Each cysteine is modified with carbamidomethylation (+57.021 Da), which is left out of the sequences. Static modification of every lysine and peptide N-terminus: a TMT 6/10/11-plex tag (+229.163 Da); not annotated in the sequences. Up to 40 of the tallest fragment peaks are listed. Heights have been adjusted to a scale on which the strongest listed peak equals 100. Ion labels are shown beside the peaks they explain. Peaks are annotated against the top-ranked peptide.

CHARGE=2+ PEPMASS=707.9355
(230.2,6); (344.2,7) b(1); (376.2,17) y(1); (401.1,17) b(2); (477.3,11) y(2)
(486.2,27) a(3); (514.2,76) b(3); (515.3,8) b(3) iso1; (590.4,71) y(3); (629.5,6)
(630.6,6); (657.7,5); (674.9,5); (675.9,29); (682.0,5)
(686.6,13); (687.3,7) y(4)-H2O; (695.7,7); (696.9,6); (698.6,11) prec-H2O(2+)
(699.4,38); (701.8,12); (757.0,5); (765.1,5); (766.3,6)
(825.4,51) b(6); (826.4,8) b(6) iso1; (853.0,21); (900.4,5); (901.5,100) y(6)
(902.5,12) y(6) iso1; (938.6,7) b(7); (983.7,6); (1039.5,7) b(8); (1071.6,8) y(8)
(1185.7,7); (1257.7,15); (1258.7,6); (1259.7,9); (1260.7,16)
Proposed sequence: NGLPVDITK
Assignment confidence: 99%
Alternative assignments: nothing close
PTMs: only the fixed ones
Intensity explained: 65%
Bond coverage: 6 of 8
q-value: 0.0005
Measured neutral mass: 1413.856 Da

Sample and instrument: The sample analysed here came from Homo sapiens. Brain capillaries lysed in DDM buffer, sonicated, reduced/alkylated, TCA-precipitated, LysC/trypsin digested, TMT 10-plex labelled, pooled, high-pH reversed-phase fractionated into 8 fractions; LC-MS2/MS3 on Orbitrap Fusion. Peptides were generated by digestion with trypsin. Instrument: Orbitrap Fusion; fragmentation: CID. Expect fragment mass errors of up to 0.5 m/z.